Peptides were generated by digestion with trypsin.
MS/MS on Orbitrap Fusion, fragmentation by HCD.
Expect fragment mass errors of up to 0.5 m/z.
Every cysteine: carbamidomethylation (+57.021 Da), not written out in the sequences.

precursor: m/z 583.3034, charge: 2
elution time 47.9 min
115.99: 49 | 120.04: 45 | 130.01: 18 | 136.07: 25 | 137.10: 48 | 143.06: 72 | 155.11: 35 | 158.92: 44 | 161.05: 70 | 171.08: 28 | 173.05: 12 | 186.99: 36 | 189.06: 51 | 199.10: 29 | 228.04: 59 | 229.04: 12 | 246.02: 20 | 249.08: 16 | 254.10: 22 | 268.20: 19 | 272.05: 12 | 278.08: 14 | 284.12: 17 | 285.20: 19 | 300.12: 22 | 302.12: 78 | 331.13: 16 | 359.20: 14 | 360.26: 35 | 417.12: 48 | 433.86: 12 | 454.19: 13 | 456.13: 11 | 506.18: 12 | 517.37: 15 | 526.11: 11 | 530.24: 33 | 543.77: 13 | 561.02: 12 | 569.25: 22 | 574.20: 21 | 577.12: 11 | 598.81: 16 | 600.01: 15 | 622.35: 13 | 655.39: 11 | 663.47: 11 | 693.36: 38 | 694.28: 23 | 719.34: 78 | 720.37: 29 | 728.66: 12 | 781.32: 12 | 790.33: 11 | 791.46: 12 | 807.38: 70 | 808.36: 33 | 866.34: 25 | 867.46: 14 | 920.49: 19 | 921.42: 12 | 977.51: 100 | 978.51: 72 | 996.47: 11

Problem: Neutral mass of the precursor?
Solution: The m/z less the proton mass (1.00728), all multiplied by 2, is 1164.592 Da.

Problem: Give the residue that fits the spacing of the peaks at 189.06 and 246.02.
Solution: It works out to 56.96, which fits glycine (G) (residue mass 57.02).

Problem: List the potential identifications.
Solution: STGLNYIDFK[+8.0142] (confident, 99%)

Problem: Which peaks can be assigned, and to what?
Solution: 120.04: imm F; 136.07: imm Y; 137.10: y1-H2O; 155.11: y1; 161.05: a2; 171.08: b2-H2O; 189.06: b2; 228.04: b3-H2O; 246.02: b3; 284.12: y2-H2O; 302.12: y2; 331.13: a4; 359.20: b4; 417.12: y3; 456.13: b5-NH3; 530.24: y4; 574.20: prec-H2O^2; 693.36: y5; 790.33: y6-NH3; 807.38: y6; 808.36: y6+i; 920.49: y7; 921.42: y7+i; 977.51: y8; 978.51: y8+i